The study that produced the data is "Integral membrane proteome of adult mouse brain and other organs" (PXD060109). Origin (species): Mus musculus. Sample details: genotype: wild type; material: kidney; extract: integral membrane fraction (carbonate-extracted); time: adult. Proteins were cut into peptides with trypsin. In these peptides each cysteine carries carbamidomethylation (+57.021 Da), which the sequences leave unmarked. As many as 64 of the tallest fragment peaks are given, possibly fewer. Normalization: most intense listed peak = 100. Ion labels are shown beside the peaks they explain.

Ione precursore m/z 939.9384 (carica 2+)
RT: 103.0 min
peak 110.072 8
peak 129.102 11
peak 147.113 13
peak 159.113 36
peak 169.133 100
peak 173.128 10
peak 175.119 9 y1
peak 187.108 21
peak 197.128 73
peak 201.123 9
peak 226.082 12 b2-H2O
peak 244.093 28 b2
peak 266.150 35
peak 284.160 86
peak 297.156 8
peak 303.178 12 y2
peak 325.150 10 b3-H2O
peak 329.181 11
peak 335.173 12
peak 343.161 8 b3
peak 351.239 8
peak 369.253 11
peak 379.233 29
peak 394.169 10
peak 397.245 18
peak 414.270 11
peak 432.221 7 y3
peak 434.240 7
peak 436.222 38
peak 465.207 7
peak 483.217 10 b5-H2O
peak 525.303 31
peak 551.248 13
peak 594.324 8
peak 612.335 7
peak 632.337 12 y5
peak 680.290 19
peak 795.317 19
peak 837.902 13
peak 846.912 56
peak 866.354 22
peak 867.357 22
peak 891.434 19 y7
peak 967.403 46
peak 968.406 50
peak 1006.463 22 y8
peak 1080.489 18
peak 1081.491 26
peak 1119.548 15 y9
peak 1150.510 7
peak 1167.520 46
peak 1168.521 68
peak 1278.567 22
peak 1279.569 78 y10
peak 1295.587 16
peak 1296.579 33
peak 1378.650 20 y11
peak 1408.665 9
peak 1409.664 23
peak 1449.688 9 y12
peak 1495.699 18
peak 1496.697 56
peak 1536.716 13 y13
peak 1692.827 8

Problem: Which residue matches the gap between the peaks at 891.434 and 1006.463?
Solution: Between the peaks lies a gap of 115.029, matching aspartate (D), for which the residue mass is 115.027.

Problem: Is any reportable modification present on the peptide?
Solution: Nope.

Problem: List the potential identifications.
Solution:
#1 ENVSAVCLDMQSLEQR | 99%
Likely co-fragmented peptide: SVPVSLQSLTADEDTGMK (2+, m/z 939.46): y1 147.113, b2 187.108, b3 284.160, y3 335.173, y4 436.222, y5 551.248, y6 680.290, y7 795.317, y8 866.354, y9 967.403, y10 1080.489, y11 1167.520, y12 1295.587, y13 1408.665, y14 1495.699